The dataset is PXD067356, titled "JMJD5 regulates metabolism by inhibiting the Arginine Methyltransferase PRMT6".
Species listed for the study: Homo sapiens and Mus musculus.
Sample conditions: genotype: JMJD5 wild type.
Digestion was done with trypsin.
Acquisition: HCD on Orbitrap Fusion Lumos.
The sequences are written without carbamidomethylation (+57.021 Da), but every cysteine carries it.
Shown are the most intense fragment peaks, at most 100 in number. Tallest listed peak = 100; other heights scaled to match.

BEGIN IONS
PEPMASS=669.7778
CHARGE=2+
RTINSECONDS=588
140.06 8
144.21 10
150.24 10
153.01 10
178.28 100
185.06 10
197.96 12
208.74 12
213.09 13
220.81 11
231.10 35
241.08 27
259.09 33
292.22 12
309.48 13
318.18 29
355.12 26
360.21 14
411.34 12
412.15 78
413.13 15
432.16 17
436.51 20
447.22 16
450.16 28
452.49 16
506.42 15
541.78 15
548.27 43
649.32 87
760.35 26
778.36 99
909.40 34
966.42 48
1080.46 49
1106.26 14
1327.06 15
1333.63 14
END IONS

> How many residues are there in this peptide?
Number of residues: 12.

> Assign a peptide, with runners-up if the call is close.
EENGMETTENGK
Match probability: 99%

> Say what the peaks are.
a2 (231.10) | b2-H2O (241.08) | b2 (259.09) | y3 (318.18) | b3-H2O (355.12) | b4-H2O (412.15) | b4-NH3 (413.13) | internal ENGM (432.16) | y4 (447.22) | y5 (548.27) | y6 (649.32) | y7-H2O (760.35) | y7 (778.36) | y8 (909.40) | y9 (966.42) | y10 (1080.46)

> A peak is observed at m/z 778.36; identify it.
The peak at m/z 778.36 is the ion y7, which here means the last 7 residues (ETTENGK), charge 1+.

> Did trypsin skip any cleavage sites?
Missed sites: 0.